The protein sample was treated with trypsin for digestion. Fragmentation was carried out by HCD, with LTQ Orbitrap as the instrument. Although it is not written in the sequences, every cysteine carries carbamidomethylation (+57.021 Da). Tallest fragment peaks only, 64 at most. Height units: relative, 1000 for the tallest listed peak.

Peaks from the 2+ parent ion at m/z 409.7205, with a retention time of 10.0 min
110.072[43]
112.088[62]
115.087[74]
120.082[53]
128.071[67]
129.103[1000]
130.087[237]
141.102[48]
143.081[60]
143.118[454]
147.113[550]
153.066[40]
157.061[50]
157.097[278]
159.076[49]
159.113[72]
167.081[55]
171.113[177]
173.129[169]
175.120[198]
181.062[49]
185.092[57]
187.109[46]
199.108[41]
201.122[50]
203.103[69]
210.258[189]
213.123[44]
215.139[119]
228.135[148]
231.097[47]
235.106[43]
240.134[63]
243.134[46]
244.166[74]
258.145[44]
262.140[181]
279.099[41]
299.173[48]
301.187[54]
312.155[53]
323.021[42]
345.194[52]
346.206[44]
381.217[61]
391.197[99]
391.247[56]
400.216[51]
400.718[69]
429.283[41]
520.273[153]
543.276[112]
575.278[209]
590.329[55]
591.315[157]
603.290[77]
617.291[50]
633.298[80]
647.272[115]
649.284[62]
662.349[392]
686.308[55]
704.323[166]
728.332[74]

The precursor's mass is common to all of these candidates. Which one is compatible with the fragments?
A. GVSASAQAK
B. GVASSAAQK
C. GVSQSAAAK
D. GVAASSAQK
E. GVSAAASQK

Selected: D, GVAASSAQK. Matching b and y ions: 5 for A, 7 for B, 4 for C, 9 for D and 4 for E.

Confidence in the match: 90%
Marked peaks: y1 147.113; y3 346.206; y5 520.273; y6 591.315; y7 662.349; y8(2+) 381.217; b2 157.097; b3 228.135; b4 299.173; y1-17 130.087; y2-17 258.145; a2 129.103; p-18(2+) 400.718; int(AA-28) 115.087; int(AA) 143.081; int(VA-28) 143.118; int(AS) 159.076; int(VA) 171.113